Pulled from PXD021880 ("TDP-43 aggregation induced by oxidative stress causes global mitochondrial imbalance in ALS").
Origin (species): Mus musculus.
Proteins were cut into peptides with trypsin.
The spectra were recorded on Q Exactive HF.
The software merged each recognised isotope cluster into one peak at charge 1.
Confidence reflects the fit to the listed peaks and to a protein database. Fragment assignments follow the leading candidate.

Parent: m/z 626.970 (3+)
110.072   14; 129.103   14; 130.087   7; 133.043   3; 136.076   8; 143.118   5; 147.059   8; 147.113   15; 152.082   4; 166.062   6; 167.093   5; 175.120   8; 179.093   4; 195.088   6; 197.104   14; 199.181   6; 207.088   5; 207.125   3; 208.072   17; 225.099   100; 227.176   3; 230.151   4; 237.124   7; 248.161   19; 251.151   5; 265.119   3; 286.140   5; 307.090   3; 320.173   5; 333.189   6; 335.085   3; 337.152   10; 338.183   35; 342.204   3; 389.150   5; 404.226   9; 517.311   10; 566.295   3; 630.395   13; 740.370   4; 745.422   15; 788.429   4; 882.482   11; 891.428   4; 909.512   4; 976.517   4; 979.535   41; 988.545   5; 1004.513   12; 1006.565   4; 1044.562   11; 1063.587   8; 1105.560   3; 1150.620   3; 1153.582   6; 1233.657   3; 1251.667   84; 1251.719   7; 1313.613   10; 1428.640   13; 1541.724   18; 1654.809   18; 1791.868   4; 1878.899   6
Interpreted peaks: 175.12: y1 | 333.19: y3 | 404.23: y4 | 517.31: y5 | 630.40: y6 | 745.42: y7 | 882.48: y8 | 979.54: y9 | 1153.58: y10 | 1313.61: y11 | 1428.64: y12 | 1541.72: y13 | 1654.81: y14 | 1791.87: y15 | 225.10: b2 | 338.18: b3 | 566.30: b5 | 207.09: b2-H2O | 320.17: b3-H2O | 197.10: a2 | 1878.90: precursor | 199.18: internal LL-CO | 227.18: internal LL | 251.15: internal HL | 307.09: internal C[Carbamidomethyl]C[Propionamide]-CO | 335.09: internal C[Carbamidomethyl]C[Propionamide] | 342.20: internal LLD | 389.15: internal LDC[Carbamidomethyl] | 110.07: immonium H | 133.04: immonium C(cam)
Likeliest peptide: SHLLDC[Carbamidomethyl]C[Propionamide]PHDILAGTR
ID confidence: probable, 90%
Modifications: carbamidomethylation on C6 and propionamide on C7 | Chemical formula: C78H127N25O25S2 | Matched intensity: 56% | Cleavages seen: 14 of 15 | Protein's organism: Mus musculus | Order not fixed by the main ion series: G14-T15